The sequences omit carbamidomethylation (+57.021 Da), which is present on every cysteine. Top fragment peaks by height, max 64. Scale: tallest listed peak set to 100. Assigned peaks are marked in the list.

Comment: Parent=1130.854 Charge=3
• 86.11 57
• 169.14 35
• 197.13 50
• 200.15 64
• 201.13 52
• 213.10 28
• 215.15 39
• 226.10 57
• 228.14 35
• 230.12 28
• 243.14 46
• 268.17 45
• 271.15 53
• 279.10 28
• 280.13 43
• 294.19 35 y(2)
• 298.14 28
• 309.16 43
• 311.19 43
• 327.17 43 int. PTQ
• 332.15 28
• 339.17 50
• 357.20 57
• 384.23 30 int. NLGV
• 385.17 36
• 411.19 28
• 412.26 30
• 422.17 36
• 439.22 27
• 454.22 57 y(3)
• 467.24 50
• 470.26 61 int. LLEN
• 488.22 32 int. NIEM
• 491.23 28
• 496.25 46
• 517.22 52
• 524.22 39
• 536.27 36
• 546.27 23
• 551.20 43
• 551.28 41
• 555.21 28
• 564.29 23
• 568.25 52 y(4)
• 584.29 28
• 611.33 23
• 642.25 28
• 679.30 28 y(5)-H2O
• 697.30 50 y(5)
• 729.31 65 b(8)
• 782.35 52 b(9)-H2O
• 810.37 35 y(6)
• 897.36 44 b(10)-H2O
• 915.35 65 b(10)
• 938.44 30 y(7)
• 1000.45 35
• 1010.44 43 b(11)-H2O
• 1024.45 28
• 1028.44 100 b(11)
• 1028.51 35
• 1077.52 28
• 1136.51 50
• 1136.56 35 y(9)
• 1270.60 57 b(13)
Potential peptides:
* SVSSHSGSADLLENLGVNIEMNPTQLENCFK [90%]
Formula: C142H228N40O52S2
Matched intensity: 34%
Bonds covered: 11 of 30
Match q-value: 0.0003
Protein: Anthranilate phosphoribosyltransferase (trpD, P56737)
Protein's organism: Helicobacter pylori
Order not shown by the fragments: S1-S8, A9-D10, L12-E13, N14-N22, P23-T24, F30-K31

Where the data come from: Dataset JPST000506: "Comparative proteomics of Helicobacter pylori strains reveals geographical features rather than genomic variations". Recorded for this sample: organism: Helicobacter pylori. Enzyme: trypsin.